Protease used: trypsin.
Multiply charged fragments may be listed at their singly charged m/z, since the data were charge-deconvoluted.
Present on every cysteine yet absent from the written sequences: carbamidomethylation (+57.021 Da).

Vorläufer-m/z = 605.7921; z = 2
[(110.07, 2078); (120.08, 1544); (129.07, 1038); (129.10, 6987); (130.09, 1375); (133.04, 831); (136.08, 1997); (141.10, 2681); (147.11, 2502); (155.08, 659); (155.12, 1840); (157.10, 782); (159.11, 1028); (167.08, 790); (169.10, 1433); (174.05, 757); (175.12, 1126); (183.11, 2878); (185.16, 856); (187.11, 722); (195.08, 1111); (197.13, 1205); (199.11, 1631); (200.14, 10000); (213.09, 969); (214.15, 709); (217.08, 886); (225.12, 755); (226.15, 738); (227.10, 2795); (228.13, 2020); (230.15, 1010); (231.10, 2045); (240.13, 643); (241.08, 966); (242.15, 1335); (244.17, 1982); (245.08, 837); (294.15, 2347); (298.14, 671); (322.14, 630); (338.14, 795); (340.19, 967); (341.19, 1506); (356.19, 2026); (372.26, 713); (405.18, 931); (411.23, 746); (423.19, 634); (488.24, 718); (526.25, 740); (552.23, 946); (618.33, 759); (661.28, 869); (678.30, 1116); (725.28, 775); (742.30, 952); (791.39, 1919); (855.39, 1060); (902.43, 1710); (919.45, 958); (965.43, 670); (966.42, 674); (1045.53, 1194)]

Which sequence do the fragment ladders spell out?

The neutral mass calculated from the precursor m/z 605.7921 and charge 2+ is 1209.570 Da.

The y series is read from the C-terminus and starts from water plus a proton (19.018):
y1 147.11: +128.09 = K
y2 294.15: +147.04 = M(+15.99)
y3 423.19: +129.04 = E
y4 552.23: +129.04 = E
y5 742.30: +190.07 = W(+3.99)
y6 855.39: +113.09 = L/I
Remaining mass between the last y ion and MH+: 355.19 = a stretch that the mass alone does not identify

From the N-terminus, the b series, with one proton (1.007) as its origin:
b2 228.13: +227.12 = possibly A + R, or L/I + N, or Q + V (order not shown)
b3 356.19: +128.06 = Q

Putting the steps together: (227.12 Da)QLW(+3.99)EEM(+15.99)K. This is not a full sequence. I and L are not distinguished.

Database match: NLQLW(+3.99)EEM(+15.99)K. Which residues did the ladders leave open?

Gap 227.12 -> NL (227.127)
The peptide's calculated mass is 1209.570 Da.

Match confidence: 90%
Explained peaks:
| m/z | ion |
|---|---|
| 200.14 | a2 |
| 129.10 | y1-H2O |
| 147.11 | y1 |
| 294.15 | y2 |
| 356.19 | b3 |
| 228.13 | b2 |
| 791.39 | y6-CH4SO |
| 130.09 | y1-NH3 |
| 678.30 | y5-CH4SO |
| 855.39 | y6 |
| 230.15 | y2-CH4SO |
| 919.45 | y7-CH4SO |
| 742.30 | y5 |
| 552.23 | y4 |
| 405.18 | y3-H2O |
| 725.28 | y5-NH3 |
| 488.24 | y4-CH4SO |
| 966.42 | y7-NH3 |
| 965.43 | y7-H2O |
| 423.19 | y3 |